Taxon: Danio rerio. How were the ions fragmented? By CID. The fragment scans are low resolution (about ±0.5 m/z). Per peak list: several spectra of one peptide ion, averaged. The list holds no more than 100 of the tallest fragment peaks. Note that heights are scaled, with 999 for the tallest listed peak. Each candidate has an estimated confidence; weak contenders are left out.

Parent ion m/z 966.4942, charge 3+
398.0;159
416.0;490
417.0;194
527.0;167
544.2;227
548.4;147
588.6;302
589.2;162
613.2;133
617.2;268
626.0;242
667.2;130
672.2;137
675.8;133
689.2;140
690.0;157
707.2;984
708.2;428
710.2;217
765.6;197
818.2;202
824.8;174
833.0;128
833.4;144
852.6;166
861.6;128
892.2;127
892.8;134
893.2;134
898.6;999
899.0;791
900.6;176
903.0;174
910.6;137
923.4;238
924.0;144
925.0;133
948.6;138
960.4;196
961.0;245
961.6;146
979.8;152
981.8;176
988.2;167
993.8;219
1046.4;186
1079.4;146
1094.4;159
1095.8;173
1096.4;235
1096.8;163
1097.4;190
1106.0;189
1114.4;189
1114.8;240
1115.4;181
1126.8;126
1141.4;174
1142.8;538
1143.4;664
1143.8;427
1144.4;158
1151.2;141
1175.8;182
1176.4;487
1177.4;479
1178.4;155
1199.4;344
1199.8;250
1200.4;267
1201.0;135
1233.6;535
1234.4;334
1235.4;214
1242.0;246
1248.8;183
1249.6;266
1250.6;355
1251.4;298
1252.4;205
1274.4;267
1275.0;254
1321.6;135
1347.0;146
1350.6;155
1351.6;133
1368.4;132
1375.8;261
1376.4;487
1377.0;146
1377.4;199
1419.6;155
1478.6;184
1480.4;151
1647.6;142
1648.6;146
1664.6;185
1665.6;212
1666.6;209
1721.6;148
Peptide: GFPVVLGHESAGVVESVGPGVTDYKPGDK
Posterior probability: 99%
PTMs: none; Formula: C130H201N33O42; Theoretical neutral mass: 2896.4607 Da; Intensity explained: 44%
Peaks accounted for: y4 (416.0), y5 +K (544.2), y6 +Y (707.2), y8 +TD (923.4), y10 +GV (1079.4), y11 +P (1176.4), y11++ (588.6), y12 +G (1233.6), y14 +SV (1419.6), y14++ (710.2), y16 +VE (1647.6), y22++ (1114.8), y23++ +G (1143.4), y24++ +L (1199.4), y27++ +PVV (1347.0), y27+++ (898.6), b6 (613.2), b11 (1094.4), b13 +GV (1250.6), b15 +VE (1478.6), b17 +SV (1664.6), b18 +G (1721.6), b18++ (861.6), b21++ +PGV (988.2), b28++ (1376.4), y6-H2O (689.2), b17++ or y25+++ (833.0), precursor-H2O+++ (960.4), y4 M+1 (417.0), y6 M+1 (708.2), y12 M+1 (1234.4), b13 M+1 (1251.4), y16 M+1 (1648.6), b17 M+1 (1665.6)